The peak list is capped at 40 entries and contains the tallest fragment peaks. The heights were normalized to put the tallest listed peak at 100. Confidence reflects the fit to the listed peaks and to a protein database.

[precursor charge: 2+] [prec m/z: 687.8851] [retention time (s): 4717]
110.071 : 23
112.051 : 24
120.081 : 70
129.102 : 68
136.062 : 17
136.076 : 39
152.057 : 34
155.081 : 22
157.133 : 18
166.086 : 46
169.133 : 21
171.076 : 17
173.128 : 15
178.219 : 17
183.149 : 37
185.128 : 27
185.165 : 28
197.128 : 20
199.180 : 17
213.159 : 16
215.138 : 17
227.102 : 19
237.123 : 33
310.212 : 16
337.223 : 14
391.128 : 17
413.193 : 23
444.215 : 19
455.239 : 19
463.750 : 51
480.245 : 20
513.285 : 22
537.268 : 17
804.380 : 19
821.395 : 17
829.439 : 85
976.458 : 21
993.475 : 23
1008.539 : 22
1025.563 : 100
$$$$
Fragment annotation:
y1 166.086
y2 237.123
b8 829.439
b9^2+ 463.750
b10 1025.563
b10^2+ 513.285
b9-NH3^2+ 455.239
b10-NH3 1008.539
PVL internal 310.212
immonium F 120.081
First choice: SSLKVANEPVLAF (0.90)
Formula: C63H103N15O19
Theoretical neutral mass: 1373.7555 Da
Matched intensity: 40%
Bond coverage: 5 of 12
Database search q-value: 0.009
From protein: Delta-1-pyrroline-5-carboxylate dehydrogenase, mitochondrial (ALDH4A1, P30038)
Residues: 28-40
Neutral mass: 1373.756 Da

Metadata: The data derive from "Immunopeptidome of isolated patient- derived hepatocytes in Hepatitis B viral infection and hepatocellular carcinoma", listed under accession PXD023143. The sample is from Homo sapiens. Recorded for this sample: extract: HLA-I bound peptides (immunoprecipitation). Digestion protocol: none (no protease). How were the spectra acquired? On Orbitrap Fusion Lumos, using HCD.